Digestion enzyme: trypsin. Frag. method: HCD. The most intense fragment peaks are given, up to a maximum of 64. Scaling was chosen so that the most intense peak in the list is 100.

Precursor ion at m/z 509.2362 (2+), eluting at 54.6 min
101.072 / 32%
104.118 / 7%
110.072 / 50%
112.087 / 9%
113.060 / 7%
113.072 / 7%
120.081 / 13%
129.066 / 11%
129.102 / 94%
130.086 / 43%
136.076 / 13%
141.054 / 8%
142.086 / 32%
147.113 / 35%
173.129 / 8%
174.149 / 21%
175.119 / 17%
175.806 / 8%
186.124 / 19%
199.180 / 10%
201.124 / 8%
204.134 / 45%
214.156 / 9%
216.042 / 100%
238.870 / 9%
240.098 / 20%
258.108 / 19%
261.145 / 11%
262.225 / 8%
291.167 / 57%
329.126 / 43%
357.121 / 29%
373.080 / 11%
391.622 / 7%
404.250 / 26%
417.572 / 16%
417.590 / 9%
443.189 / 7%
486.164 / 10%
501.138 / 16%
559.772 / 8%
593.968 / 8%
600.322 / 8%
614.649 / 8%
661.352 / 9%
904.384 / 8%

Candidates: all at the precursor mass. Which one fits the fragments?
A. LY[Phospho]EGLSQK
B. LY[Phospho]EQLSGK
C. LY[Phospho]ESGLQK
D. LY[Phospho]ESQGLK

Option B: LY[Phospho]EQLSGK. Matching the b and y ions to the spectrum gives 5 for A, 8 for B, 5 for C and 5 for D.

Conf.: very high, 99%
Peak identities:
- y1, 147.113
- y2, 204.134
- y3, 291.167
- y4, 404.250
- y6, 661.352
- y7, 904.384
- b2, 357.121
- b3, 486.164
- y1-H2O, 129.102
- y1-NH3, 130.086
- y2-H2O, 186.124
- a2, 329.126
- int(Y[Phospho]EQ), 501.138
- imm Q, 101.072
- imm Y, 136.076
- imm Y(ph), 216.042